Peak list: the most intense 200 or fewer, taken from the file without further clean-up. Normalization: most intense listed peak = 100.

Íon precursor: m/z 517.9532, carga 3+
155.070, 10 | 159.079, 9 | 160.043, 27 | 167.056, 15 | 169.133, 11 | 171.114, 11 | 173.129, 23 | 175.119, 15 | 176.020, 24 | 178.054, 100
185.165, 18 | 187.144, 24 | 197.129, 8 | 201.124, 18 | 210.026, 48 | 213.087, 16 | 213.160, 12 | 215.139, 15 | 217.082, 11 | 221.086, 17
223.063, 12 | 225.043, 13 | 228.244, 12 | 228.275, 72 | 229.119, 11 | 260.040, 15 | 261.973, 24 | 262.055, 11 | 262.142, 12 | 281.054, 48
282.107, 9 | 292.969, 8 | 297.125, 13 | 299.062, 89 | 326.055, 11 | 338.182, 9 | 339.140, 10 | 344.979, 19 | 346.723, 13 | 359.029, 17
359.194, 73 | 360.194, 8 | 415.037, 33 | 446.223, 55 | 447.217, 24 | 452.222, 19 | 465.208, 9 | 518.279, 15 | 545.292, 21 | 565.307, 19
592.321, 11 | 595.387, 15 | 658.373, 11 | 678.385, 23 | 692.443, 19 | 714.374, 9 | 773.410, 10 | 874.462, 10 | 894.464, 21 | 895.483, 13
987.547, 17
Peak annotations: y2 at 262.14, y3 at 359.19, y4 at 446.22, y5 at 545.29, y6 at 658.37, y7 at 773.41, y8 at 874.46, y9 at 987.55, b4 at 452.22, b5 at 565.31, b6 at 678.39, b8 at 894.46, internal SHL at 338.18, internal NSH at 339.14, y3+i at 360.19
Sequence: INSHLITDLVSPDK, probability 99%
Formula: C68H114N18O23
Calculated monoisotopic mass: 1550.8304 Da
Precursor mass error: +4.7 ppm
Share of listed intensity explained: 25%
Bond coverage: 9 of 13
Measured neutral mass: 1550.838 Da

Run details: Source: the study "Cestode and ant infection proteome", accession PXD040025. Sample from Temnothorax nylanderi. The study asks how the cestode Anomotaenia brevis changes its ant intermediate host Temnothorax nylanderi, which lives longer and changes behaviour and colour when infected. Haemolymph proteomes of infected ants and uninfected ants were compared to find parasite-secreted proteins and shifts in host proteins. Enzymatic digestion was performed using trypsin. Instrument: Q Exactive HF, HCD.